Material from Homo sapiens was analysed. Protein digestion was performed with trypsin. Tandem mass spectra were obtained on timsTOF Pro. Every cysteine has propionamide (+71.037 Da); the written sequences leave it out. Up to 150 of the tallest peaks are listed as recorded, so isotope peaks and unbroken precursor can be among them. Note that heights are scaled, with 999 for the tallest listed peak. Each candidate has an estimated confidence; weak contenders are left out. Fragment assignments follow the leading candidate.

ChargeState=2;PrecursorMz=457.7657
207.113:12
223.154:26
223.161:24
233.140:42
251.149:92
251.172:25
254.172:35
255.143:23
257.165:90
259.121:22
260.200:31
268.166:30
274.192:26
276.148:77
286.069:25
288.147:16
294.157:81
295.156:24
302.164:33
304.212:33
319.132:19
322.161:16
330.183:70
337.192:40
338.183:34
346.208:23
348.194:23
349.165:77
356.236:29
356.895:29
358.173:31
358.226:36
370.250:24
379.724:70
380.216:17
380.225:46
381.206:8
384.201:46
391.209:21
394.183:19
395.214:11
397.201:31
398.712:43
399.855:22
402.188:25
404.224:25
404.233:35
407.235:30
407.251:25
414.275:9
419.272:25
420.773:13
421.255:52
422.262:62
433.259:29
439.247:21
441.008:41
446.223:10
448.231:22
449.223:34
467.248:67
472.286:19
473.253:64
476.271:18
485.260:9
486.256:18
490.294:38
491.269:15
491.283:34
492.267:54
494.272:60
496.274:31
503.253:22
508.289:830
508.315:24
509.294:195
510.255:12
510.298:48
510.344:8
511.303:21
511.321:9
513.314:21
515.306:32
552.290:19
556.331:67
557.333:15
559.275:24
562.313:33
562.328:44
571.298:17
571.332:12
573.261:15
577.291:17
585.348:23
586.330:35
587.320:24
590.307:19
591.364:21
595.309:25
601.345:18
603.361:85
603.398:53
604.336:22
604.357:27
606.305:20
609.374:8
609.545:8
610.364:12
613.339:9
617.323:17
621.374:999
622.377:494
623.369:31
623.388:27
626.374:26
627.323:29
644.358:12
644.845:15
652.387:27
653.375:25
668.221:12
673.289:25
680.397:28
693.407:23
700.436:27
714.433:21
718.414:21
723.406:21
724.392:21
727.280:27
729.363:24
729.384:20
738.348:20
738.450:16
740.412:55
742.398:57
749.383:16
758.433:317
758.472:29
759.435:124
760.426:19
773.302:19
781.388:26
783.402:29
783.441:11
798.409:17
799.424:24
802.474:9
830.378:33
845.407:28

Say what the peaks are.
internal-HL-CO 223.15; internal-HL 251.15; y2-NH3 257.17; y2 274.19; b3-H2O 276.15; b3 294.16; internal-LSF-H2O 330.18; internal-HLS 338.18; internal-LSF 348.19; y6 2+ 379.72; y6 2+ isotope 380.23; y3-NH3 404.23; b4 407.24; y3 421.26; b5-H2O 476.27; y4-NH3 491.27; b5 494.27; y4 508.29; y4 isotope 509.29; y4 2nd isotope 510.30; y4 3rd isotope 511.30; y5-H2O 603.36; y5-NH3 604.34; y5 621.37; y5 isotope 622.38; b7 740.41; y6 758.43; y6 isotope 759.44

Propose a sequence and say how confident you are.
GVHLSFVR, probability 99%

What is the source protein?
ADP-ribosylation factor GTPase-activating protein 1 (ARFGAP1, Q8N6T3), residues 53 to 60.

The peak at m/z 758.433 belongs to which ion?
Assignment for m/z 758.433: y6, i.e. the last 6 residues (HLSFVR), charge 1+.